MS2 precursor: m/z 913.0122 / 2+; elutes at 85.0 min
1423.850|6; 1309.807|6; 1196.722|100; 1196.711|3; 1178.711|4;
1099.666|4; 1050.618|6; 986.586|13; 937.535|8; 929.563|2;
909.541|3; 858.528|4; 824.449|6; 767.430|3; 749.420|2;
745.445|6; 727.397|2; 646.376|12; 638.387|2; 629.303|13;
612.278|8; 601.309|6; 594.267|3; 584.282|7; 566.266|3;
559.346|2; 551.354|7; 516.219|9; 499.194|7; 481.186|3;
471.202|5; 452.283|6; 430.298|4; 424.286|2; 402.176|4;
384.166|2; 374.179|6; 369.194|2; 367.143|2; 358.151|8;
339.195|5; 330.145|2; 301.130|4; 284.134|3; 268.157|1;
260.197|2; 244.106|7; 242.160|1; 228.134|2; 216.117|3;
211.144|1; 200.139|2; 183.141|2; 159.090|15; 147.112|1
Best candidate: SAGWNIPIGALVSEGILK
Conf.: firm, 99%
Close rivals: none in contention
Chemical formula: C84H137N21O24; Monoisotopic mass: 1824.0145 Da; Mass error: -2.6 ppm; Intensity explained: 78%; Bond coverage: 13 of 17; Stretches of unproven order: S1-W4, G15-I16
Fragment assignments:
1423.850|6 y14; 1309.807|6 y13; 1196.722|100 y12; 1196.711|3 ?; 1178.711|4 y12-H2O;
1099.666|4 y11; 1050.618|6 ?; 986.586|13 y10; 937.535|8 ?; 929.563|2 y9;
909.541|3 ?; 858.528|4 y8; 824.449|6 ?; 767.430|3 ?; 749.420|2 ?;
745.445|6 y7; 727.397|2 ?; 646.376|12 y6; 638.387|2 ?; 629.303|13 b6;
612.278|8 b6-NH3; 601.309|6 a6; 594.267|3 ?; 584.282|7 ?; 566.266|3 ?;
559.346|2 y5; 551.354|7 internal PIGALV; 516.219|9 b5; 499.194|7 b5-NH3; 481.186|3 ?;
471.202|5 ?; 452.283|6 internal PIGAL; 430.298|4 y4; 424.286|2 ?; 402.176|4 b4;
384.166|2 b4-H2O; 374.179|6 a4; 369.194|2 ?; 367.143|2 ?; 358.151|8 internal GWN;
339.195|5 ?; 330.145|2 ?; 301.130|4 internal WN; 284.134|3 ?; 268.157|1 ?;
260.197|2 y2; 244.106|7 internal GW; 242.160|1 ?; 228.134|2 internal NI; 216.117|3 ?;
211.144|1 internal IP; 200.139|2 internal NI-CO; 183.141|2 ?; 159.090|15 imm W; 147.112|1 y1

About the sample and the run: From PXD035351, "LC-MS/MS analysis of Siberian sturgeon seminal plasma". The sample derives from Acipenser baerii. Recorded for this sample: material: seminal plasma; treatment: LH-RH injection. The enzyme used for digestion was trypsin. Measured on Orbitrap Exploris 480.